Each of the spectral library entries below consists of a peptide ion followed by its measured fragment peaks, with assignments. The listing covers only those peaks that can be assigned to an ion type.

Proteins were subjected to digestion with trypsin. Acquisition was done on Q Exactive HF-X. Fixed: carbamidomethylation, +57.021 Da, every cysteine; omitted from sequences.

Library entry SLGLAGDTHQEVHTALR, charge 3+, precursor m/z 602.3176
	(1090.575,7) [y9]
	(953.516,22) [y8]
	(825.458,17) [y7]
	(802.911,39) [y15(2+)]
	(794.404,9) [y15-NH3(2+)]
	(793.907,7) [y15-H2O(2+)]
	(774.402,6) [y14(2+)]
	(717.859,40) [y13(2+)]
	(709.352,8) [y13-H2O(2+)+i]
	(708.854,5) [y13-H2O(2+)]
	(696.416,10) [y6]
	(682.340,22) [y12(2+)]
	(597.350,15) [y5]
	(596.315,18) [y10(2+)]
	(545.791,11) [y9(2+)]
	(460.286,10) [y4]
	(359.240,5) [y3]
	(258.145,34) [b3]
	(239.114,5) [TH internal]
	(201.123,30) [b2]
	(183.113,4) [b2-H2O]
	(175.119,29) [y1]
	(173.129,100) [a2]
	(171.113,9) [LG internal]
	(143.118,13) [LG-CO internal]
	(110.072,19) [H immonium]
Certainty: high

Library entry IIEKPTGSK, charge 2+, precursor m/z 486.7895
	(859.487,35) [y8]
	(746.403,91) [y7]
	(728.392,28) [y7-H2O]
	(617.361,29) [y6]
	(489.266,96) [y5]
	(471.254,14) [y5-H2O]
	(430.247,25) [y8(2+)]
	(392.212,7) [y4]
	(343.160,7) [PTGS internal]
	(291.165,9) [y3]
	(227.175,26) [b2]
	(199.180,100) [a2]
	(147.112,21) [y1]
	(130.086,16) [y1-NH3]
	(129.102,66) [y1-H2O]
	(102.055,21) [E immonium]
Certainty: high

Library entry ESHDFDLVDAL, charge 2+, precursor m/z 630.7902
	(1058.442,20) [b9]
	(1040.429,16) [b9-H2O]
	(943.411,16) [b8]
	(844.345,100) [b7]
	(826.333,26) [b7-H2O]
	(816.350,21) [a7]
	(731.262,60) [b6]
	(713.254,38) [b6-H2O]
	(616.232,15) [b5]
	(451.156,29) [b4-H2O]
	(203.139,45) [y2]
	(132.102,67) [y1]
	(120.081,25) [F immonium]
	(110.071,34) [H immonium]
Certainty: high